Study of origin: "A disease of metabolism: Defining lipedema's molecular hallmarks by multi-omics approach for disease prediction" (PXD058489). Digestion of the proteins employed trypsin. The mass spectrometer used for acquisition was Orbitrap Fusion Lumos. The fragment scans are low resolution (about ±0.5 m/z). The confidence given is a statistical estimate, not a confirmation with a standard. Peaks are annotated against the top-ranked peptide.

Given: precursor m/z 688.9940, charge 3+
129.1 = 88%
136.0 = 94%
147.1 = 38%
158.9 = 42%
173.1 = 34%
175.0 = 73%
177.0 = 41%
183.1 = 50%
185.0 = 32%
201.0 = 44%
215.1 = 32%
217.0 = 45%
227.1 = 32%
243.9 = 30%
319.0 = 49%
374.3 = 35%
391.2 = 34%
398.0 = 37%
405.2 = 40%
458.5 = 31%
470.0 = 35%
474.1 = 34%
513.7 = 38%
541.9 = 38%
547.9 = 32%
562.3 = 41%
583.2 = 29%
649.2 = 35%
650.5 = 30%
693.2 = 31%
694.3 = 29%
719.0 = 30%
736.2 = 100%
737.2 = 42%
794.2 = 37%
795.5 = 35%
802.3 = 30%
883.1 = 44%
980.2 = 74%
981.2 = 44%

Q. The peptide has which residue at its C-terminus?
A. Arginine [R].

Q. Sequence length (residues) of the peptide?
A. It has 19 residues.

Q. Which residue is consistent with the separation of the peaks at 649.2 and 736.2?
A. Subtraction gives 87.0, which matches the residue mass of serine (S) (87.0).

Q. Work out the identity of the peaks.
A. 136.0 (Imm-Y) | 175.0 (y1) | 243.9 (y2-H2O) | 319.0 (y3) | 562.3 (y6) | 583.2 (b10-NH3++ or b10-H2O++) | 649.2 (y7) | 693.2 (y14++) | 719.0 (y8-NH3) | 736.2 (y8) | 737.2 (y8 iso1) | 883.1 (y9) | 980.2 (y10) | 981.2 (y10 iso1)

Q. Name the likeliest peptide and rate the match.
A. YKFEITVGM(+15.99)PFSSGADGSR (0.98)

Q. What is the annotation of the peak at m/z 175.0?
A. The peak at m/z 175.0 comes from y1, that is, the last residue (R), charge 1+.

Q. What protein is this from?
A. Wolframin (WFS1, O76024), residues 773 to 791.